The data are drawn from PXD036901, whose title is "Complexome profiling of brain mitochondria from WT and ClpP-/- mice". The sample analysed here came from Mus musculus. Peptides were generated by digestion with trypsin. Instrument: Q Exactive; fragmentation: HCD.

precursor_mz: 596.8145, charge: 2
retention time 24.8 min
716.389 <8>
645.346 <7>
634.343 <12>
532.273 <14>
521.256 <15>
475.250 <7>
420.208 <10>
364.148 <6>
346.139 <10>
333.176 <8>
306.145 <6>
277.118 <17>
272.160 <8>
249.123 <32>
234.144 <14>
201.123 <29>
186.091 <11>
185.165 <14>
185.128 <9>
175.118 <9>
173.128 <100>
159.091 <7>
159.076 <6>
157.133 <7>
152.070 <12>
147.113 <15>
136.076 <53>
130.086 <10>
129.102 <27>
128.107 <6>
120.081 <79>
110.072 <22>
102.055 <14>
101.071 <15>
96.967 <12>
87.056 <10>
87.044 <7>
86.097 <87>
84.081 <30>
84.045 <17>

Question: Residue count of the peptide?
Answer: It contains 10 residues.

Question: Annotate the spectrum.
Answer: 147.11 -> y1 +K, 333.18 -> y2 +E[Carbamidomethyl], 532.27 -> y4 +AQ, 645.35 -> y5 +I, 716.39 -> y6 +A, 277.12 -> b2 +FE, 364.15 -> b3 +S, 129.10 -> y1-H2O, 130.09 -> y1-NH3, 346.14 -> b3-H2O, 249.12 -> a2, 272.16 -> SIA internal, 84.05 -> imm E-H2O, 84.08 -> imm K-NH3, 86.10 -> imm L/I, 101.07 -> imm Q, 102.06 -> imm E, 120.08 -> imm F

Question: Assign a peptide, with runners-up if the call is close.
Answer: FESIAIAQE[Carbamidomethyl]K (fairly high)

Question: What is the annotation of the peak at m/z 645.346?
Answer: What appears at m/z 645.346 is y5, namely the last 5 residues (IAQEK), charge 1+.